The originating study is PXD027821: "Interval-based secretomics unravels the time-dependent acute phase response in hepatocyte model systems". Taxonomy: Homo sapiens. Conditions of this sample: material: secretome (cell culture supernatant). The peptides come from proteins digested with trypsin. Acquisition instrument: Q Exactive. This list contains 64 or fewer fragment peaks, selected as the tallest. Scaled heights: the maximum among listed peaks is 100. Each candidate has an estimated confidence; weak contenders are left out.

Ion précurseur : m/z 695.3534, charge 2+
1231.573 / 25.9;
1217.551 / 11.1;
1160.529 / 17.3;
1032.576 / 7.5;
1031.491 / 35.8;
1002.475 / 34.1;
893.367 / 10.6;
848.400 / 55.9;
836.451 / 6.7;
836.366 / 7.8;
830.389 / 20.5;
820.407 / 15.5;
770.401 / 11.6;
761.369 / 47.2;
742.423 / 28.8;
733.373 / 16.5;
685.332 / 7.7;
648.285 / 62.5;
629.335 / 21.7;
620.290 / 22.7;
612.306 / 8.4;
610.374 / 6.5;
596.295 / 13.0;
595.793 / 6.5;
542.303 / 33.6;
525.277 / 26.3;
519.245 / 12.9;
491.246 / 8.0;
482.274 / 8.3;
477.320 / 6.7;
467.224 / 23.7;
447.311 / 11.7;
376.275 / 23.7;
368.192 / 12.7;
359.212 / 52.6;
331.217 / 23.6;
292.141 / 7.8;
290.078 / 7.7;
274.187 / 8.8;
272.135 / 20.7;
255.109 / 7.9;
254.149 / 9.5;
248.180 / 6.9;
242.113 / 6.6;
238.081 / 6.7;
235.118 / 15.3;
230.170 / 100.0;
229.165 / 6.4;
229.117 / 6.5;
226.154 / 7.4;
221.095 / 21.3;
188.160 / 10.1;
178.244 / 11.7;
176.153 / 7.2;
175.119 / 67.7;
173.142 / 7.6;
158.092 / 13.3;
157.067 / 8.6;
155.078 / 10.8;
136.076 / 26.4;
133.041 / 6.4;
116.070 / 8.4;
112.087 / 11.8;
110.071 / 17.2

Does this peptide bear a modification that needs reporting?
The answer is yes: a TMT 6/10/11-plex tag on the N-terminus and carbamidomethylation on C2.

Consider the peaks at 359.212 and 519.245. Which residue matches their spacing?
Subtraction gives 160.033, which matches the residue mass of cysteine (C) with carbamidomethylation (160.031).

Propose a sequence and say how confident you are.
[TMT6plex]-EC[Carbamidomethyl]ELSPGVNR
ID confidence: 99%

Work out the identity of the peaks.
Imm-R-17 112.087
Imm-C(cam) 133.041
y1-17 158.092
y1 175.119
intact tag 230.170
internal SPG 242.113
internal PGV 254.149
y2-17 272.135
internal C[Carbamidomethyl]E 290.078
a1 331.217
b1 359.212
internal PGVN 368.192
a2 491.246
b2 519.245
y5-17 525.277
y5 542.303
y6-17 612.306
a3 620.290
y6 629.335
b3 648.285
a4 733.373
y7 742.423
b4 761.369
a5 820.407
b5-18 830.389
b5 848.400
b7 1002.475
y9 1031.491

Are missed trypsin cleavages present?
Zero missed sites.

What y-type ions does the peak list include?
y1, y5, y6, y7 and y9.